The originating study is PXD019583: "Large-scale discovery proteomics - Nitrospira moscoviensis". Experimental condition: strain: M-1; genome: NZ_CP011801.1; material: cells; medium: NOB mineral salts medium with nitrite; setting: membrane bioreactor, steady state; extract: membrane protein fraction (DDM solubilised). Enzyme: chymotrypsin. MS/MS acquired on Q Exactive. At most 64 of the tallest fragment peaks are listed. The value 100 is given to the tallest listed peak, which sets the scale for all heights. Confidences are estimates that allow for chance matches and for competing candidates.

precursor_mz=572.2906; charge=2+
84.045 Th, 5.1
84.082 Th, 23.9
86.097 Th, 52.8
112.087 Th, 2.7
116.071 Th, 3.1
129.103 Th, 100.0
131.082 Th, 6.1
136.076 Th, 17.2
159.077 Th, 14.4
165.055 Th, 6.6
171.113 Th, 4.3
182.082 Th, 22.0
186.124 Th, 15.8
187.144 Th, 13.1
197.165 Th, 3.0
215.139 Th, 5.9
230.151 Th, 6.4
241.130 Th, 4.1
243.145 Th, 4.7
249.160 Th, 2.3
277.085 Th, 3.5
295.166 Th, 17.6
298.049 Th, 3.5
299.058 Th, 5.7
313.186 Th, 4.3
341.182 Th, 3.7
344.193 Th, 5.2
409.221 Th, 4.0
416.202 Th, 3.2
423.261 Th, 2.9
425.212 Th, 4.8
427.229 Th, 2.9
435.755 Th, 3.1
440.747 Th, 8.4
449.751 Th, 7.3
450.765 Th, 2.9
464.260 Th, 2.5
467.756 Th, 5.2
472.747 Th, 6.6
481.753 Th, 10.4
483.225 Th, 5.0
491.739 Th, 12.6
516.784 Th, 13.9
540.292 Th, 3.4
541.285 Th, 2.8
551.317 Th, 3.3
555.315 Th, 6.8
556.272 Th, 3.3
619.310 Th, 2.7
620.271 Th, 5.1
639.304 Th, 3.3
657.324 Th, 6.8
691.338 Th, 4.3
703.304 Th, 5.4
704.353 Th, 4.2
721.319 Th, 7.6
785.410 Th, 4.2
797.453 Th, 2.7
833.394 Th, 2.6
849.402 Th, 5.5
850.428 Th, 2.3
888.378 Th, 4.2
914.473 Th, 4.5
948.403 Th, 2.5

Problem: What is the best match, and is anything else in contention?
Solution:
1) TGGKM(ox)ETKLY (confidence 0.99)

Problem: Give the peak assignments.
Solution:
- 86.10: imm L/I
- 84.08: imm K-NH3
- 182.08: y1
- 295.17: y2
- 136.08: imm Y
- 159.08: b2
- 481.75: b9++
- 721.32: b7
- 657.32: b7-CH4SO
- 472.75: b9-H2O++
- 131.08: a2
- 703.30: b7-H2O
- 344.19: b4
- 620.27: b6
- 84.05: imm E-H2O
- 425.21: b8++
- 243.15: internal GGK
- 540.29: p-CH4SO++
- 556.27: b6-CH4SO
- 416.20: b8-H2O++
- 423.26: y3
- 427.23: b5-CH4SO

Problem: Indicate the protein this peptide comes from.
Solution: Large ribosomal subunit protein uL13 (rplM, A0A0K2GC42), residues 65 to 74.

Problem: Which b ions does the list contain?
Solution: b2, b4, b6, b7, b8 and b9.